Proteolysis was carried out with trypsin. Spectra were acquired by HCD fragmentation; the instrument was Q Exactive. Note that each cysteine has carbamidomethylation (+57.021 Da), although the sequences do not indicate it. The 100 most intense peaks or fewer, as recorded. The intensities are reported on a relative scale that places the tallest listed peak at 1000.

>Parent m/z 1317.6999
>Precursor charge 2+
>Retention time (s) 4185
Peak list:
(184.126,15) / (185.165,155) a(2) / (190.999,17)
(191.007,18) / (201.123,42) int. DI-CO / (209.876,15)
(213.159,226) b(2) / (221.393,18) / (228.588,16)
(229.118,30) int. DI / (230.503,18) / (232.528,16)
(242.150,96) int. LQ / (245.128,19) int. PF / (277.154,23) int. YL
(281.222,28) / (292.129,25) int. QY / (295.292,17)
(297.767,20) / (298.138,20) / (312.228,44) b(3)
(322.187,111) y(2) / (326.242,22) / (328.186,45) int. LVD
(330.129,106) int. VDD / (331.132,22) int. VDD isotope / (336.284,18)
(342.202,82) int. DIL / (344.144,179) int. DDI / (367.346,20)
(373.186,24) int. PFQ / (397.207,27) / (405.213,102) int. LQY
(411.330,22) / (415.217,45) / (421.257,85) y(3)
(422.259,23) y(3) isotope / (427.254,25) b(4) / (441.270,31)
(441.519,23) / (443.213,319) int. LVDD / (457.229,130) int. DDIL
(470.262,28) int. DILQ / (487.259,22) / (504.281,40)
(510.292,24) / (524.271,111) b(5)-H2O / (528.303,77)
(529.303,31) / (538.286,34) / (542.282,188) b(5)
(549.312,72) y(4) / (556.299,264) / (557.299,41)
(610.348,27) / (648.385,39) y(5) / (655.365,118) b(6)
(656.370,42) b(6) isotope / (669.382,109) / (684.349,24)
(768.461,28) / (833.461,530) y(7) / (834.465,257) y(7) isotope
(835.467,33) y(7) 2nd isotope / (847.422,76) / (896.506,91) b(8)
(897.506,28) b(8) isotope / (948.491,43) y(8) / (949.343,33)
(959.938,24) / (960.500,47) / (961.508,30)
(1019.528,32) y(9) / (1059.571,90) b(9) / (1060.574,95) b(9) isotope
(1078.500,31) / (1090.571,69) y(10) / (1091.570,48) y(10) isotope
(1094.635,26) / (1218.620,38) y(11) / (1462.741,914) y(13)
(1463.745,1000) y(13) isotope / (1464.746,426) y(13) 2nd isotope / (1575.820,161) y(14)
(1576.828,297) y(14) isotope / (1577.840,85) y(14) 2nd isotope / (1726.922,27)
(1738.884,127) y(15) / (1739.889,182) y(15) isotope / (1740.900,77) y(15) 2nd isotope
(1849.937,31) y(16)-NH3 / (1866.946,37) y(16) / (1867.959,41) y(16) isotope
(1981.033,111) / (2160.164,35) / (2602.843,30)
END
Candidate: VLVDDILQYLPFQAADGQVQVFR
Certainty: 99%
Modifications: none; Chemical formula: C122H188N30O35; Monoisotopic mass: 2633.3853 Da; Share of listed intensity explained: 82%; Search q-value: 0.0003; Stretches of unproven order: V1-L2, P11-F12, G17-Q18, F22-R23